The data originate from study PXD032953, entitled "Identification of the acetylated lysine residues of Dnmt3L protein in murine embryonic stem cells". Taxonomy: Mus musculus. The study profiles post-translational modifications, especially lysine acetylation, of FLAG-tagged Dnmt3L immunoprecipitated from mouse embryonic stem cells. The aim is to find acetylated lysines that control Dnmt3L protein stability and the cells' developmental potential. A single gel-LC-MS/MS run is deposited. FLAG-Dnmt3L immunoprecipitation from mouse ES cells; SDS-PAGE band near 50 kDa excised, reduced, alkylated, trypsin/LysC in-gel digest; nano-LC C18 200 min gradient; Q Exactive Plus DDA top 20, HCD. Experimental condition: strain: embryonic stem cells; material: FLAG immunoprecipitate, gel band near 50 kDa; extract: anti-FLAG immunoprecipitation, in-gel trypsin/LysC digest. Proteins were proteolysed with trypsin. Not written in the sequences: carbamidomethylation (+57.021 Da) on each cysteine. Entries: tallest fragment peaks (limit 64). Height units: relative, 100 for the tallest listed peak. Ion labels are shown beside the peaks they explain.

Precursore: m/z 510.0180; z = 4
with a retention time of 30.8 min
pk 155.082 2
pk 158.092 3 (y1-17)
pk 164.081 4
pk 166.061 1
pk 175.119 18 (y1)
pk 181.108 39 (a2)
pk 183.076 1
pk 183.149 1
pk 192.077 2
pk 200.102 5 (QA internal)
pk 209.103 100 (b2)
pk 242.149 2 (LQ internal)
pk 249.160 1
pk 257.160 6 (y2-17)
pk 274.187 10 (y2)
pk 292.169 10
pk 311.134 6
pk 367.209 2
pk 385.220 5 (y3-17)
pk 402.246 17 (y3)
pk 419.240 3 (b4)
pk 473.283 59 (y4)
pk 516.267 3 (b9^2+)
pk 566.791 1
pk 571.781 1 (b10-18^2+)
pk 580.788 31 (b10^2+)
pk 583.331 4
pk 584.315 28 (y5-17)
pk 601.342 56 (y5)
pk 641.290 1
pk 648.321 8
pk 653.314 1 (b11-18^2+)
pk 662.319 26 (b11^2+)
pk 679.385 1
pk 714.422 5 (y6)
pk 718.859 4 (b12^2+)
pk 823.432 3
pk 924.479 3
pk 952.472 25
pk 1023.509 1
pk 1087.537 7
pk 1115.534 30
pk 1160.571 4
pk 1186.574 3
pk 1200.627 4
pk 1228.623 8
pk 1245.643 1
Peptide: HAPLT(fo)PKEEEYLQAQVR (prob. 75%); else HAPLTPK(fo)EEEYLQAQVR (prob. 10%); else another sequence or form (prob. 15%)
These differ only in where the modification sits.
Source protein: DNA (cytosine-5)-methyltransferase 3-like (Dnmt3l, Q9CWR8); Position in protein: 370-386; Neutral mass: 2036.043 Da